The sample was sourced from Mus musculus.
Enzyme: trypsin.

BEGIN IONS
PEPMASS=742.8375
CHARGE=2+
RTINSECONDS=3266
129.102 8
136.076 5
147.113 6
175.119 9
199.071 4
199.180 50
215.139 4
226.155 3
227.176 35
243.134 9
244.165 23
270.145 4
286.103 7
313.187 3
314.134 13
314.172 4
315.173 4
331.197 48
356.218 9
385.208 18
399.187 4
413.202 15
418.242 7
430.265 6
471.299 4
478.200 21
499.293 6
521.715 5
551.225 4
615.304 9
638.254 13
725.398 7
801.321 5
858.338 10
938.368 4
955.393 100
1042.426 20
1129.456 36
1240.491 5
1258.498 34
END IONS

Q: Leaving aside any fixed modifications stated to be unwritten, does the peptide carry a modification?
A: Yes: carbamidomethylation on C10.

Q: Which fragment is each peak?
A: y1 +R at 175.12; y4 +C[Carbamidomethyl]SE at 551.23; y5 +S at 638.25; y6 +Y at 801.32; y7 +G at 858.34; y8 +P at 955.39; y8 2+ at 478.20; y9 +S at 1042.43; y9 2+ at 521.72; y10 +S at 1129.46; y11 +E at 1258.50; b2 +LL at 227.18; b3 +E at 356.22; y8-NH3 at 938.37; y11-H2O at 1240.49; a2 at 199.18; int(LE-CO) at 215.14; int(LE) at 243.13; imm(Y) at 136.08

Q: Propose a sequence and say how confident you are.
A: LLESSPGYSC[Carbamidomethyl]SER
Match confidence: confident

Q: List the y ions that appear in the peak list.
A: y1, y4, y5, y6, y7, y8, y9, y10 and y11.

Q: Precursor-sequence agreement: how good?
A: The calculated m/z equals 742.8379; accordingly, the error equals -0.6 ppm.